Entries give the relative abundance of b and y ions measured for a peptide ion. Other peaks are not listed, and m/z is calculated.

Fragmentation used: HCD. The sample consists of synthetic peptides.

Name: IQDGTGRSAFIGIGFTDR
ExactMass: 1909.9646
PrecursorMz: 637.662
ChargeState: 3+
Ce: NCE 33
peak_mz: [175.119, 242.150, 290.146, 354.687, 357.177, 391.194, 443.723, 517.257, 538.262, 595.283, 602.309, 698.870, 708.367, 749.394, 765.389, 777.905, 835.418, 878.473, 886.438, 899.448, 1025.542, 1033.506, 1096.579, 1146.590, 1183.611, 1203.612]
height: [22.0, 12.5, 1.6, 0.7, 2.8, 4.4, 1.2, 0.8, 5.7, 42.8, 1.0, 4.3, 8.0, 3.5, 53.3, 61.8, 100.0, 12.4, 5.3, 35.9, 3.7, 15.7, 0.9, 1.1, 4.2, 7.0]
annotation: ["y1", "b2", "y2", "y6^2", "b3", "y3", "b9^2", "b10^2", "y4", "y5", "b12^2", "y13^2", "y6", "y14^2", "y7", "y15^2", "y16^2", "y8", "b9", "y17^2", "y9", "b10", "y10", "b11", "y11", "b12"]

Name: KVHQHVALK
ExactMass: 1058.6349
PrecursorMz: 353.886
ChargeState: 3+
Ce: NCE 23
peak_mz: [147.113, 284.184, 331.234, 348.214, 400.730, 416.743, 430.302, 457.272, 466.277]
height: [19.2, 8.0, 14.2, 100.0, 24.4, 48.6, 11.7, 14.5, 34.6]
annotation: ["y1", "y5^2", "y3", "y6^2", "b7^2", "y7^2", "y4", "b8^2", "y8^2"]

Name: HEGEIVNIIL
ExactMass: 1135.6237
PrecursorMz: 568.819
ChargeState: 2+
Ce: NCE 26
peak_mz: [132.102, 245.186, 333.166, 390.188, 446.730, 503.272, 566.257, 665.325, 779.368, 892.452, 1005.536]
height: [28.2, 27.4, 7.0, 29.7, 24.0, 6.1, 13.7, 12.5, 81.9, 100.0, 14.7]
annotation: ["y1", "y2", "b6^2", "b7^2", "b8^2", "b9^2", "b5", "b6", "b7", "b8", "b9"]

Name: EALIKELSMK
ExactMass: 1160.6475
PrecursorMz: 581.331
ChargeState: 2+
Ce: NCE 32
peak_mz: [147.113, 201.087, 278.153, 314.171, 365.185, 368.207, 424.749, 427.255, 478.269, 481.291, 516.810, 555.350, 607.312, 684.393, 735.407, 797.477, 848.491, 884.509, 961.575, 1015.549, 1032.612]
height: [41.5, 60.5, 16.5, 48.8, 21.2, 8.6, 13.8, 6.1, 20.7, 41.1, 33.2, 1.8, 38.9, 7.4, 100.0, 4.4, 57.2, 5.7, 22.2, 3.6, 2.0]
annotation: ["y1", "b2", "y2", "b3", "y3", "y6^2", "y7^2", "b4", "y4", "y8^2", "y9^2", "b5", "y5", "b6", "y6", "b7", "y7", "b8", "y8", "b9", "y9"]

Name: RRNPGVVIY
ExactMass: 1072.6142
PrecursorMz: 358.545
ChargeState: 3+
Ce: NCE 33
peak_mz: [182.081, 214.130, 291.167, 295.165, 313.210, 340.701, 390.235, 427.252, 446.777, 581.327, 680.395, 779.464]
height: [89.1, 6.1, 45.3, 2.2, 2.5, 100.0, 89.6, 5.5, 8.5, 7.7, 34.9, 20.1]
annotation: ["y1", "b3^2", "b5^2", "y2", "b2", "b6^2", "b7^2", "b3", "b8^2", "b5", "b6", "b7"]

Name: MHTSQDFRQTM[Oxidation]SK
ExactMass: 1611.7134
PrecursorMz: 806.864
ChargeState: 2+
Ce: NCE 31
peak_mz: [234.145, 269.107, 370.154, 381.180, 672.814, 690.295, 700.272, 733.811, 741.344, 913.456, 1243.574, 1344.621]
height: [9.7, 100.0, 23.9, 8.9, 22.2, 8.0, 8.6, 9.8, 27.8, 15.8, 20.1, 44.0]
annotation: ["y2", "b2", "b3", "y3", "y11^2", "b11^2", "b6", "b12^2", "y12^2", "y7", "y10", "y11"]

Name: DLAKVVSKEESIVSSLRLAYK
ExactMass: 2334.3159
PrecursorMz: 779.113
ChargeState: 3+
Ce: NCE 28
peak_mz: [147.113, 229.118, 300.155, 310.176, 381.213, 428.250, 527.319, 550.303, 618.869, 626.387, 650.361, 683.390, 713.419, 747.912, 811.959, 850.515, 855.475, 905.009, 937.547, 954.544, 1013.581, 1018.591, 1036.615, 1054.110, 1095.112, 1149.699]
height: [49.7, 39.0, 23.7, 20.4, 7.5, 10.8, 29.5, 7.0, 12.1, 28.6, 19.5, 10.0, 11.3, 11.8, 15.0, 14.6, 57.2, 97.7, 54.8, 100.0, 36.5, 23.2, 34.3, 19.5, 24.3, 9.7]
annotation: ["y1", "b2", "b3", "y2", "y3", "b4", "b5", "b10^2", "y11^2", "b6", "b12^2", "y12^2", "b7", "y13^2", "y14^2", "y7", "y15^2", "y16^2", "y8", "y17^2", "b19^2", "y18^2", "y9", "y19^2", "b20^2", "y10"]

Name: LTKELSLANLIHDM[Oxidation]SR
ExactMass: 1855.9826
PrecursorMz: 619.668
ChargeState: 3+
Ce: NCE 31
peak_mz: [175.119, 215.139, 331.140, 343.234, 387.682, 409.186, 444.224, 472.277, 485.782, 501.245, 524.213, 536.764, 542.324, 585.361, 593.306, 636.822, 661.272, 672.393, 693.364, 757.885, 774.356, 785.477, 821.933, 856.514, 872.457, 887.440, 970.557, 1001.483, 1072.520, 1083.641, 1272.636]
height: [7.5, 30.1, 42.1, 9.2, 13.3, 14.5, 3.8, 35.5, 13.7, 10.5, 30.8, 22.6, 6.9, 7.9, 18.7, 61.4, 98.5, 7.9, 68.9, 100.0, 48.7, 6.8, 66.1, 4.0, 16.3, 13.0, 22.4, 17.3, 10.2, 11.2, 2.8]
annotation: ["y1", "b2", "y5^2", "b3", "y6^2", "y3", "y7^2", "b4", "b9^2", "y8^2", "y4", "y9^2", "b10^2", "b5", "y10^2", "y11^2", "y5", "b6", "y12^2", "y13^2", "y6", "b7", "y14^2", "b8", "y15^2", "y7", "b9", "y8", "y9", "b10", "y11"]

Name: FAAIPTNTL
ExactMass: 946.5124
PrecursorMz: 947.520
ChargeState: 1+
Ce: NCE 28
peak_mz: [219.113, 290.150, 347.193, 403.234, 448.240, 500.287, 545.293, 658.377, 816.425]
height: [5.4, 26.5, 4.0, 3.9, 2.5, 1.3, 100.0, 6.7, 2.2]
annotation: ["b2", "b3", "y3", "b4", "y4", "b5", "y5", "y6", "b8"]